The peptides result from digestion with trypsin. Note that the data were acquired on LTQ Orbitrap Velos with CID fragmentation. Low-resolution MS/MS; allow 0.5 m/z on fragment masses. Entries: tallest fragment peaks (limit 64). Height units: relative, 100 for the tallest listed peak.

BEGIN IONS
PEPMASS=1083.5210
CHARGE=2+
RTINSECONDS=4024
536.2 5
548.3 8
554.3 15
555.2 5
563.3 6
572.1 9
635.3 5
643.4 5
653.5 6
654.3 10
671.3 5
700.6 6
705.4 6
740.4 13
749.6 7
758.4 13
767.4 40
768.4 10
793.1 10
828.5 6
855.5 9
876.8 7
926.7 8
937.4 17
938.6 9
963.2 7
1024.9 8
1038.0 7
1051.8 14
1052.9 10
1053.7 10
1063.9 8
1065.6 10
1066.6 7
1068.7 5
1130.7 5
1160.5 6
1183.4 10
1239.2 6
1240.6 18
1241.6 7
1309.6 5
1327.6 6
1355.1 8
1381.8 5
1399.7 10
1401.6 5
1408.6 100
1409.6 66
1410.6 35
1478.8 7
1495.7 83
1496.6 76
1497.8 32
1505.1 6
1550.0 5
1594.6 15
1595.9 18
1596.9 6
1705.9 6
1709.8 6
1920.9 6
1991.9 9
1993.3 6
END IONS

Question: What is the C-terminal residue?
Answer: R, arginine.

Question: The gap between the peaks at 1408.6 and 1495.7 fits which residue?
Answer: Gap 87.1: serine (S), residue mass 87.0.

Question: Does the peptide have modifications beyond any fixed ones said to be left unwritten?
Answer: No, none to report.

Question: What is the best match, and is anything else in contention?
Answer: {"ELESIVSPAGDMGLGFTSEAR": 0.99}

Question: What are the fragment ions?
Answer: 563.3: y5 | 767.4: y7 | 937.4: y9 | 1183.4: y11 | 1240.6: y12 | 1408.6: y14 | 1495.7: y15 | 1594.6: y16 | 572.1: b5 | 671.3: b6 | 758.4: b7 | 855.5: b8 | 1399.7: b14 | 1920.9: b19 | 1991.9: b20 | 1478.8: y15-NH3 | 554.3: b5-H2O | 653.5: b6-H2O | 654.3: b6-NH3 | 740.4: b7-H2O | 1381.8: b14-H2O | 643.4: a6 | 555.2: b5-H2O 13C | 768.4: y7 13C | 1241.6: y12 13C | 1409.6: y14 13C | 1496.6: y15 13C